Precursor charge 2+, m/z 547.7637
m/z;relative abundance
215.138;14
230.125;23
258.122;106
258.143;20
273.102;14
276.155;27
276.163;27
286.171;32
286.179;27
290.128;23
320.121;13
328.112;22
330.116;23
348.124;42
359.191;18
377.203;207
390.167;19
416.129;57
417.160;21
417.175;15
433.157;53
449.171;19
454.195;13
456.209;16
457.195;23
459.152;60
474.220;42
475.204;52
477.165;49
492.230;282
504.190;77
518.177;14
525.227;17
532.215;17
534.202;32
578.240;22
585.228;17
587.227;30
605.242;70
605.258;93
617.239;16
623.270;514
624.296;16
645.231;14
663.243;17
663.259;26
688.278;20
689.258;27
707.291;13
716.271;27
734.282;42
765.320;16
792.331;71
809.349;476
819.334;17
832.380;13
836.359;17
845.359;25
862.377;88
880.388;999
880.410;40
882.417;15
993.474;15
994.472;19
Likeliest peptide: TLAWMDTEK - very strong, 99%
Molecular formula: C48H75N11O16S
Precursor mass error: +1.3 ppm
Share of listed intensity explained: 76%
Cleavages seen: 7 of 8
Source protein: Sterol-4-alpha-carboxylate 3-dehydrogenase erg26, decarboxylating (erg26, O43050)
Protein positions: 330-338
Order not shown by the fragments: E8-K9
Ions assigned:
| m/z | ion |
|---|---|
| 880.388 | y7 |
| 623.270 | y5 |
| 809.349 | y6 |
| 492.230 | y4 |
| 377.203 | y3 |
| 258.122 | internal-AW |
| 605.258 | y5-H2O |
| 862.377 | y7-H2O |
| 504.190 | internal-AWMD |
| 433.157 | internal-WMD |
| 475.204 | y4-NH3 |
| 477.165 | internal-MDTE |
| 474.220 | y4-H2O |
| 348.124 | internal-MDT |
| 534.202 | internal-WMDT |
| 286.179 | b3 |
| 276.155 | y2 |
| 258.143 | y2-H2O |
| 994.472 | y8 13C |
| 359.191 | y3-H2O |
| 993.474 | y8 |
| 215.138 | b2 |

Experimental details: Organism(s): Schizosaccharomyces pombe 927. The sample: material: mitochondria; extract: anti-cMyc immunoprecipitate. Proteins were subjected to digestion with trypsin. Tandem mass spectra were obtained on timsTOF Pro.